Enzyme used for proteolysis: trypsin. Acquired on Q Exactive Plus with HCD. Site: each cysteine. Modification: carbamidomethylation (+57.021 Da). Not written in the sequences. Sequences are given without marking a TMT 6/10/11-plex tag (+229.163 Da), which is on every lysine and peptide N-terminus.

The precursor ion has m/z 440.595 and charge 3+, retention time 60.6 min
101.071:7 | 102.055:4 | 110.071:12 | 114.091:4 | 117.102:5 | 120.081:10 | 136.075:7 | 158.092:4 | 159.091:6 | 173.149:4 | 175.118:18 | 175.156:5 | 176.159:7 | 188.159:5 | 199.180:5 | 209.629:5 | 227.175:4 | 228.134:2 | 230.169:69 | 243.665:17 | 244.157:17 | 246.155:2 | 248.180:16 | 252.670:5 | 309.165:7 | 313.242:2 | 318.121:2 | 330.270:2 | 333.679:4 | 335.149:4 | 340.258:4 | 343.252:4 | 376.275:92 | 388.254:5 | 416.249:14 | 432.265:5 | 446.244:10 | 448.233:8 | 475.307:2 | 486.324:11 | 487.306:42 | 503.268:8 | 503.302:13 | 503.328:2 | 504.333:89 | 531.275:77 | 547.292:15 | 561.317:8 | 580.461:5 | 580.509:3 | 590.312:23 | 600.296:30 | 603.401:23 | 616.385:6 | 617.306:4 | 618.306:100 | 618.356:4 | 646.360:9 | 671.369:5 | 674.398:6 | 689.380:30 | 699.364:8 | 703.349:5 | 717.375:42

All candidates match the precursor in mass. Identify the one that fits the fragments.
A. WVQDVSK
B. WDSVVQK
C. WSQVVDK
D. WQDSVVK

B; WDSVVQK.

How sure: almost certain
Fragment assignments:
618.306,b3
376.275,y1
504.333,y2
531.275,b2
230.169,whole tag
487.306,y2-NH3
717.375,b4
600.296,b3-H2O
689.380,a4
590.312,a3
603.401,y3
244.157,y2-NH3 2+
416.249,b1
486.324,y2-H2O
699.364,b4-H2O
101.071,immonium Q
159.091,immonium W
252.670,y2 2+
388.254,a1
228.134,internal-VQ